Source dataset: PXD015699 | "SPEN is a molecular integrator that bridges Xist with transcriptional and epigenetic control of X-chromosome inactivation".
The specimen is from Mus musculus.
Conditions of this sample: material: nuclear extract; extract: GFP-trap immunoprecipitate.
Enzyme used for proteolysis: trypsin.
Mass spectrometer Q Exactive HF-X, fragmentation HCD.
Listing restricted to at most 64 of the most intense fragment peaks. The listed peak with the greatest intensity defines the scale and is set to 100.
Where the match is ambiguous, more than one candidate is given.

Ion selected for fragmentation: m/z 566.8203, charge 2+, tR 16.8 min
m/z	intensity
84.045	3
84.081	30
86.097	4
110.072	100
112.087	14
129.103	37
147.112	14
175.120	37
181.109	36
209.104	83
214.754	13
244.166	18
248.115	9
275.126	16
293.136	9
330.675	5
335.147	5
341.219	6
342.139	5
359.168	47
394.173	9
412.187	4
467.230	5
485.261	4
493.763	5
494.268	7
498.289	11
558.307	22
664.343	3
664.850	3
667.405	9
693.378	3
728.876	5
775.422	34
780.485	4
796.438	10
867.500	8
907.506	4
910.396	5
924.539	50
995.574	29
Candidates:
- HAGSLINHRK - very strong
Elemental formula: C48H81N19O13; Mass error: -0.1 ppm; Bond coverage: 7 of 9; Source protein: Zinc finger protein 646 (Zfp646, Q6NV66); Species: Mus musculus; Measured neutral mass: 1131.626 Da; Order not fixed by the main ion series: I6-N7, H8-R9
Peak identities:
84.045	3	unassigned
84.081	30	Imm-K-NH3
86.097	4	Imm-L/I
110.072	100	Imm-H
112.087	14	Imm-R-NH3
129.103	37	y1-H2O
147.112	14	y1
175.120	37	unassigned
181.109	36	a2
209.104	83	b2
214.754	13	unassigned
244.166	18	unassigned
248.115	9	b3-H2O
275.126	16	unassigned
293.136	9	unassigned
330.675	5	unassigned
335.147	5	b4-H2O
341.219	6	internal-LIN
342.139	5	unassigned
359.168	47	unassigned
394.173	9	unassigned
412.187	4	unassigned
467.230	5	unassigned
485.261	4	b9-NH3^2+
493.763	5	b9^2+
494.268	7	unassigned
498.289	11	y9^2+
558.307	22	parent-NH3^2+
664.343	3	unassigned
664.850	3	unassigned
667.405	9	y5
693.378	3	b7
728.876	5	unassigned
775.422	34	unassigned
780.485	4	y6
796.438	10	unassigned
867.500	8	y7
907.506	4	y8-NH3
910.396	5	unassigned
924.539	50	y8
995.574	29	y9